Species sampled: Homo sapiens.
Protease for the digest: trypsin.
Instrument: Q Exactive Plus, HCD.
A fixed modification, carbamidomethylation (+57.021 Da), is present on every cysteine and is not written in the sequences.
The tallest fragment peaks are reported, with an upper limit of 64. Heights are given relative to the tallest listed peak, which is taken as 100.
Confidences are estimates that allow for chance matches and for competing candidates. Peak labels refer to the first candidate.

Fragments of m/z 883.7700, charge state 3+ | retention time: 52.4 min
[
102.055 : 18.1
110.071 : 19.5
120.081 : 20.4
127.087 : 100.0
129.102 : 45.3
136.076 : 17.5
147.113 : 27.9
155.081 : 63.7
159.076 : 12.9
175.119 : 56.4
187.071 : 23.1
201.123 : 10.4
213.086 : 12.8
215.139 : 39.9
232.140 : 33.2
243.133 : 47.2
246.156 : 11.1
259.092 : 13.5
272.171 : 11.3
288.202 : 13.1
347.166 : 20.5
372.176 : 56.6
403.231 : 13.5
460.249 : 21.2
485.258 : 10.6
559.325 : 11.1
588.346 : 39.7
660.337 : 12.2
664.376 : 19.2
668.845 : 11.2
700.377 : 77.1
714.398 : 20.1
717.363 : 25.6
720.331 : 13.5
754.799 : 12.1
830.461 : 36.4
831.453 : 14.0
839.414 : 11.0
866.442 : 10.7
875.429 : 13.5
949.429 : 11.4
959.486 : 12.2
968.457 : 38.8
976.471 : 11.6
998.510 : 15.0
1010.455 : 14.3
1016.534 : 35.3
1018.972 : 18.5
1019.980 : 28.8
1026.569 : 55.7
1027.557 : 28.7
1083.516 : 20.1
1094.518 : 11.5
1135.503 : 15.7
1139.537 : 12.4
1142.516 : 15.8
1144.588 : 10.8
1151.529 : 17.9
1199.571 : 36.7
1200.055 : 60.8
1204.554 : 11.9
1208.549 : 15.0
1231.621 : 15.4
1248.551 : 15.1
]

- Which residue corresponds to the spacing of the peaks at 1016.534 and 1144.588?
  For a gap of 128.054, the match is glutamine (Q), with residue mass 128.059.

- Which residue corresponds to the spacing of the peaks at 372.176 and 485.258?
  Observed 113.082, residue mass 113.084, matched to leucine or isoleucine (L/I).

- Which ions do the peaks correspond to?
  immonium E: 102.055
immonium F: 120.081
y1: 175.119
a2: 215.139
b2: 243.133
b3: 372.176
y3: 403.231
b4: 485.258
y5: 588.346
b6: 714.398
y7: 830.461
y17^2+: 968.457
y9-18: 998.510
y18-17^2+: 1010.455
y9: 1016.534
y18^2+: 1018.972
y10: 1144.588
y11: 1231.621

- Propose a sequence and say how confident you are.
  IEEIKTPDSFEESQGEEIGKVER
Match probability: 0.99
Other possibilities: none

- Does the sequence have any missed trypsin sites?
  missed=2; after K5 and K20.